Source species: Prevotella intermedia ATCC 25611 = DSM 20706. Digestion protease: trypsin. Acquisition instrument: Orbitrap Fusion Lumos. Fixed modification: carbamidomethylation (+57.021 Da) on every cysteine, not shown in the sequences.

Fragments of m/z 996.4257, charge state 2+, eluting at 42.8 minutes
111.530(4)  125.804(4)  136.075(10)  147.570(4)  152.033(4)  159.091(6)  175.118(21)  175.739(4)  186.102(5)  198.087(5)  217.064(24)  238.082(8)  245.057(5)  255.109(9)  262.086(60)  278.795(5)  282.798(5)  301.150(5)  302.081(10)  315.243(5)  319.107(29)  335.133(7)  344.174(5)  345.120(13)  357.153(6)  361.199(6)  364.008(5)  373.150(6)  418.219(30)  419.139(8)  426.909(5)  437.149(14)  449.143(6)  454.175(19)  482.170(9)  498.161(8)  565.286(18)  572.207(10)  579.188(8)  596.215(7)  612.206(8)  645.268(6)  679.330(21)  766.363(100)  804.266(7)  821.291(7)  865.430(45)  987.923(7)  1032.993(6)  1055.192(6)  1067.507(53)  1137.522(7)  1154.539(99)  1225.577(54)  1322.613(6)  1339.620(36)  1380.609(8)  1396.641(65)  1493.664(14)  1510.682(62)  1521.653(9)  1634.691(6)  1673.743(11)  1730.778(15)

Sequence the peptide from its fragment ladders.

With a charge of 2+, the precursor at m/z 996.4257 amounts to 1990.837 Da as a neutral molecule.

y series | from C-terminus | start H2O + H+ (19.018):
y1 175.118: +156.100 = R
y2 361.199: +186.081 = W
y3 418.219: +57.020 = G
y4 565.286: +147.067 = F
y5 679.330: +114.044 = N
y6 766.363: +87.033 = S
y7 865.430: +99.067 = V
y9 1067.507: +202.077 = possibly A + M, or D + S, or T + T (order not shown)
y10 1154.539: +87.032 = S
y11 1225.577: +71.038 = A
y12 1339.620: +114.043 = N
y13 1396.641: +57.021 = G
y14 1510.682: +114.041 = N
y15 1673.743: +163.061 = Y
y16 1730.778: +57.035 = G
Gap from the last y ion to MH+: 261.07 = possibly C(+57.02) + T, or M(+15.99) + N (order not shown)

With a proton (1.007) as the starting point, the b ladder from the N-terminus reads:
b2 262.086: +261.079 = possibly C(+57.02) + T, or M(+15.99) + N (order not shown)
b3 319.107: +57.021 = G
b4 482.170: +163.063 = Y
b5 596.215: +114.045 = N

Together the steps give (261.079 Da)GYNGNAS(202.077 Da)VSNFGWR, with each open stretch written as its mass.

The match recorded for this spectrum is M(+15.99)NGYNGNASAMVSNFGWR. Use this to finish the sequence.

M(+15.99)N weighs 261.078, for the gap of 261.079.
AM weighs 202.078, for the gap of 202.077.
Peptide mass: 1990.841 Da (calculated).

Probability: 0.99
Annotated peaks:
  766.363 y6
  1154.539 y10
  1396.641 y13
  1510.682 y14
  262.086 b2
  1225.577 y11
  1067.507 y9
  865.430 y7
  1339.620 y12
  418.219 y3
  319.107 b3
  679.330 y5
  175.118 y1
  454.175 a4
  565.286 y4
  1730.778 y16
  1493.664 y14-NH3
  1673.743 y15
  302.081 b3-NH3
  136.075 immonium Y
  255.109 b3-CH4SO
  482.170 b4
  579.188 b5-NH3
  596.215 b5
  821.291 b8-NH3
  335.133 internal NGY
  1137.522 y10-NH3
  987.923 prec-NH3(2+)
  357.153 internal NGNA
  361.199 y2
  159.091 immonium W
  344.174 y2-NH3
  245.057 b2-NH3
  301.150 internal VSN
  198.087 b2-CH4SO